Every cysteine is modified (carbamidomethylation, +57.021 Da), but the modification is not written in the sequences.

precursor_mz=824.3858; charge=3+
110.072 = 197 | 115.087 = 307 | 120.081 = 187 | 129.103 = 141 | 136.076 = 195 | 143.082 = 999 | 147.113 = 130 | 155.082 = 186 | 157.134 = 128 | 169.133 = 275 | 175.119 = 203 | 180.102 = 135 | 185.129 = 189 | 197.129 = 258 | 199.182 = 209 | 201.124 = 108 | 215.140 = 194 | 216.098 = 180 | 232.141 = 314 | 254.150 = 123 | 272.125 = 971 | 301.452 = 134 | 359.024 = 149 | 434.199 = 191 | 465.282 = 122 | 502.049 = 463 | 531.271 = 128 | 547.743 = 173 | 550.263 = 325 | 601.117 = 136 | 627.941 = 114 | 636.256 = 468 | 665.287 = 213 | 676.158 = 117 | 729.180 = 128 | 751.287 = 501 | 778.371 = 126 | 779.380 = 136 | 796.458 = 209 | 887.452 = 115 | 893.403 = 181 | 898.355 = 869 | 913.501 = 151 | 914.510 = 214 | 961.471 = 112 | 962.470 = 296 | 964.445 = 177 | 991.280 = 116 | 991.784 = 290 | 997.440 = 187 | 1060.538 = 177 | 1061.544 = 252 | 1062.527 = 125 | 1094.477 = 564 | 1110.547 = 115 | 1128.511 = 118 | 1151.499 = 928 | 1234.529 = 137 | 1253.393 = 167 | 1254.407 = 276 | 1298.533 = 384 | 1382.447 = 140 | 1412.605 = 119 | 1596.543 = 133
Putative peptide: LASQYNGLNVLM[Oxidation]GPVFDSDSDGR, probability 99%
Molecular formula: C105H163N29O38S
Calculated monoisotopic mass: 2470.1435 Da
Bond coverage: 12 of 22
Matched peaks: imm F at 120.081, imm Y at 136.076, a2 at 157.134, y1 at 175.119, b2 at 185.129, y2 at 232.141, b3-H2O at 254.150, y4 at 434.199, y10(2+) at 547.743, y6 at 636.256, y7 at 751.287, y8 at 898.355, b9 at 961.471, b10 at 1060.538, y10 at 1094.477, y11 at 1151.499, y12-CH4SO at 1234.529, y12 at 1298.533

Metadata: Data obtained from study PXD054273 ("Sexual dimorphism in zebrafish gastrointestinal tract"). Sample origin: Danio rerio. Sample details: material: gastrointestinal tract. The peptides come from proteins digested with trypsin. The mass spectrometer used was Q Exactive HF, with HCD as the fragmentation method.